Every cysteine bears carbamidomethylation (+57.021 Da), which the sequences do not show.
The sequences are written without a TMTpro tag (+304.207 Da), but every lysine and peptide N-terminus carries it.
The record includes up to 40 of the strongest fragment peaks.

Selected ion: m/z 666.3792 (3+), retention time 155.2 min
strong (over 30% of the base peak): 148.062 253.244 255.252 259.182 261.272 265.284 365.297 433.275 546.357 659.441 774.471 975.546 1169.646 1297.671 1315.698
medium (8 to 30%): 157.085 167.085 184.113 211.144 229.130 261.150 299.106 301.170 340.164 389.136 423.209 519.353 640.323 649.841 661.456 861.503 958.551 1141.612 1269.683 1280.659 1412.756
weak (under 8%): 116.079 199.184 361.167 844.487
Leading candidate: QLIDSNPNQPLVILE (almost certain, 99%)
Formula: C83[13C]7H150N20[15N]2O28; Theoretical neutral mass: 1996.1165 Da; Matched intensity: 31%; Bond coverage: 7 of 14; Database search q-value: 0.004; Protein: Alanine--tRNA ligase (Aars1, G3IG23); Measured neutral mass: 1996.116 Da; Termini: one end was not made by the enzyme; Stretches of unproven order: P7-L14
Fragment matches:
| m/z | ion |
|---|---|
| 148.062 | y1 |
| 340.164 | int PNQ |
| 433.275 | b1 |
| 546.357 | b2 |
| 659.441 | b3 |
| 774.471 | b4 |
| 861.503 | b5 |
| 975.546 | b6 |
| 1297.671 | b9-NH3 |

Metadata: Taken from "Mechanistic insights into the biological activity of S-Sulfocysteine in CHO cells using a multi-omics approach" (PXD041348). Source species: Cricetulus griseus. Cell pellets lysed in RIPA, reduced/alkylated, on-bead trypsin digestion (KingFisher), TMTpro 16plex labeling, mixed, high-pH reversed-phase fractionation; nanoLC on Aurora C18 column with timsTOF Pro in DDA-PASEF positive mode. Conditions of this sample: run type: fraction series; strain: CHO-K1 GS; material: cells; extract: tryptic peptides, high pH reversed-phase fraction; fraction: fraction 2. Digest: trypsin. For these measurements the instrument was timsTOF Pro.